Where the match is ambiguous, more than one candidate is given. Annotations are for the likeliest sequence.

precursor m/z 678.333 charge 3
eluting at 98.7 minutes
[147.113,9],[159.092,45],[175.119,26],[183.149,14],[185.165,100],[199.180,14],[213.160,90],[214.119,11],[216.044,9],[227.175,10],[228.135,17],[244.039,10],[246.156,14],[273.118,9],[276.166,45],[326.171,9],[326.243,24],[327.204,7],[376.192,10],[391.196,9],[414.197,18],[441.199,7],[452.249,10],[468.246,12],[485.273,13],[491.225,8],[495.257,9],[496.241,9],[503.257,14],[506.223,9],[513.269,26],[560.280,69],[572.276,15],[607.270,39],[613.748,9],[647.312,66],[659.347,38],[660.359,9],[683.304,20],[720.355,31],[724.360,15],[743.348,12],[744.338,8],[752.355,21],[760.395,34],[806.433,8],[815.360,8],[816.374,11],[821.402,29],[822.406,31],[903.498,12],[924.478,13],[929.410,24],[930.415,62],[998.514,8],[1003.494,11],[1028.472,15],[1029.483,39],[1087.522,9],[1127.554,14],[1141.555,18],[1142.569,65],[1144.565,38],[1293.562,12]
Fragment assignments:
y1	175.12
y3	376.19
y4	491.23
y6	647.31
y7	760.40
y9	1003.49
b2	227.18
b11	1087.52
y5-H2O	572.28
a2	199.18
immonium W	159.09
First choice: LISNVGM[+15.9949]GNQGWIGVDNSR (90%)
Modifications: oxidation on M7
Elemental formula: C85H137N27O29S
Calculated mass: 2031.9796 Da
Bonds covered: 8 of 18
Measured neutral mass: 2031.977 Da
Residues the ladder does not order: S3-Q10, G14-V15, N17-S18
Apparently also in the isolation window: VLGYSITQSFNK, 2+, precursor 678.86. Ions: y1 147.11, b2 213.16, y4 495.26, y6 724.36, y8 924.48, y10 1144.57

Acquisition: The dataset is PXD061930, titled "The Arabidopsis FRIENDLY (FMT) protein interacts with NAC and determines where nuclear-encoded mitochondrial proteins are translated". Organism: Arabidopsis thaliana. The study asks which proteins are near the Arabidopsis FRIENDLY (FMT) protein during translation, using TurboID proximity labelling. Seedlings expressing Turbo-FMT or the Turbo-YFP control were labelled with biotin, with or without prior cycloheximide to block translation. Biotinylated proteins were purified and identified by LC-MS/MS. Protein cleavage by trypsin. Analysis was carried out on Q Exactive Plus.